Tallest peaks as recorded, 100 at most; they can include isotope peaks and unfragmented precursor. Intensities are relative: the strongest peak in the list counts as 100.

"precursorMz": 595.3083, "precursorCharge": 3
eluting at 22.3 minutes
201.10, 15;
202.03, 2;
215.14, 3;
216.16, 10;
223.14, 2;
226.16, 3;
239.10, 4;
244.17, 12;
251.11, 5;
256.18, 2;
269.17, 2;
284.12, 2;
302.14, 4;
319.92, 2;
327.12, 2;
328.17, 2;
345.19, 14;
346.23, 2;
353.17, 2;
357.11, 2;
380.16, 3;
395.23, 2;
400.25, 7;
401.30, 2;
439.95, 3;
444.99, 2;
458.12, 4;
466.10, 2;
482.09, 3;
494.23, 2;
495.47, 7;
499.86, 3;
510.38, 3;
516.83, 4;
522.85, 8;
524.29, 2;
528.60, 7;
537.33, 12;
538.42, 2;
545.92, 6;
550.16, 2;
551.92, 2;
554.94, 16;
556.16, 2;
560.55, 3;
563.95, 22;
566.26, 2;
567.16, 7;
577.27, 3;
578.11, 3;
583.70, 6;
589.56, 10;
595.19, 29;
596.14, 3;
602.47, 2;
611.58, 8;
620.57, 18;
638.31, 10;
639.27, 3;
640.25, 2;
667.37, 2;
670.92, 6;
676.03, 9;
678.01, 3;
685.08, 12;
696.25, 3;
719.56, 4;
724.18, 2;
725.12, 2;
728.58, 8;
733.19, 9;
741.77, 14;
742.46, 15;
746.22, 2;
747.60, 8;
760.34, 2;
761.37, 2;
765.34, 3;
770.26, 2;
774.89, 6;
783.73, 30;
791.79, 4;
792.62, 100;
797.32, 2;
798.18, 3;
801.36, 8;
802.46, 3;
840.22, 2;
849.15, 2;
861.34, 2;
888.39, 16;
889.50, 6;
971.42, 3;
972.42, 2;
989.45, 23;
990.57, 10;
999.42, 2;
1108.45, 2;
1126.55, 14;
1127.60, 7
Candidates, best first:
* SLTNELHTSYTHRPK: 0.99
Share of listed intensity explained: 57%
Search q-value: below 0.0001
Protein match: Asparagine synthetase [glutamine-hydrolyzing] 2 (asnH, P42113)
Protein positions: 517-531
Assigned peaks: [(201.10, "b2"), (226.16, "y2-H2O"), (244.17, "y2"), (284.12, "b3-H2O"), (302.14, "b3"), (400.25, "y3"), (401.30, "y3 M+1"), (537.33, "y4"), (538.42, "y4 M+1"), (554.94, "y9-H2O++"), (563.95, "y9++"), (589.56, "p-H2O+++"), (620.57, "y10++"), (638.31, "y5"), (639.27, "y5 M+1"), (676.03, "y11-H2O++"), (685.08, "y11++"), (741.77, "y12++"), (783.73, "y13-H2O++ or y13-NH3++"), (792.62, "y13++"), (801.36, "y6"), (802.46, "y6 M+1"), (888.39, "y7"), (889.50, "y7 M+1"), (989.45, "y8"), (990.57, "y8 M+1"), (1126.55, "y9"), (1127.60, "y9 M+1")]

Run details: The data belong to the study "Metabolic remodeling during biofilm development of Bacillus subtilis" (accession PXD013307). Biological source: Bacillus subtilis subsp. subtilis NCIB 3610 = ATCC 6051 = DSM 10. Sample details: strain: NCIB 3610; material: pellicle biofilm cells; time: 32 h. Digestion: trypsin. Fragmented by HCD. The fragment scans are low resolution (about ±0.5 m/z).